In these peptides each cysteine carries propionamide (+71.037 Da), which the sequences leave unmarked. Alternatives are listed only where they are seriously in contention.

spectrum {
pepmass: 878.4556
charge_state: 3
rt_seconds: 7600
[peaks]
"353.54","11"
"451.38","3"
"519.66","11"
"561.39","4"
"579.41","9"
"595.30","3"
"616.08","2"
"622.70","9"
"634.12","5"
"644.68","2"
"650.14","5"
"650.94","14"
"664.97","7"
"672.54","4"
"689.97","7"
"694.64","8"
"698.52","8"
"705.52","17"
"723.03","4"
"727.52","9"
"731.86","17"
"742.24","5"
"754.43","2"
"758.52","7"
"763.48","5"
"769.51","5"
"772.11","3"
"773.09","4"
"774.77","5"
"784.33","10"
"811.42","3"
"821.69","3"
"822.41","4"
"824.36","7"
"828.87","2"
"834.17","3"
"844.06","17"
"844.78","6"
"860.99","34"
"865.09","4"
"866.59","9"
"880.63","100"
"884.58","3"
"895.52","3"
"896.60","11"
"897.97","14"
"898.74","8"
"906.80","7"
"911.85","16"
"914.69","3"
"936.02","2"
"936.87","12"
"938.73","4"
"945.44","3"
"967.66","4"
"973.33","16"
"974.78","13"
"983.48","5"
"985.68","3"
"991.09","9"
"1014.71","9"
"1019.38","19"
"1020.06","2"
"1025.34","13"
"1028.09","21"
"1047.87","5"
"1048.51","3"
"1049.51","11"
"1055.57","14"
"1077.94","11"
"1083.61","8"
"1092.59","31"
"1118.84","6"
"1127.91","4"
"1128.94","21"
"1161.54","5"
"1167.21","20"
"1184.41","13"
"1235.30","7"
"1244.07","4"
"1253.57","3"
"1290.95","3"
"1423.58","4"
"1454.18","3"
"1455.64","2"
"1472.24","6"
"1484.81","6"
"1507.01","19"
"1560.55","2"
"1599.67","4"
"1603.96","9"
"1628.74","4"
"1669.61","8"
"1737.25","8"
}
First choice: EAKAQVASISAADTEIGDLIAEAMTK, very strong
Modifications: none
Formula: C111H189N29O42S
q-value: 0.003
Protein match: Chaperonin GroEL (groL, A0A4P9CBZ7)
Residues: 141-166
Species: Eubacterium maltosivorans
Peak labels: 579.41 (y5) | 672.54 (b14²⁺) | 698.52 (b7) | 763.48 (y7) | 784.33 (b16-H2O²⁺) | 880.63 (b9-H2O) | 936.02 (b19²⁺) | 985.68 (b10) | 1019.38 (b21-H2O²⁺ or b21-NH3²⁺) | 1028.09 (b21²⁺) | 1048.51 (y10) | 1092.59 (b22²⁺) | 1161.54 (y11)

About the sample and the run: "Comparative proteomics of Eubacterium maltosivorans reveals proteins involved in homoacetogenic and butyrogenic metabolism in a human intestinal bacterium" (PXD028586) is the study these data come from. The specimen is from Eubacterium maltosivorans. Digestion protease: trypsin. Note that the data were acquired on LTQ Orbitrap with CID fragmentation. Fragment m/z values are accurate only to about 0.5.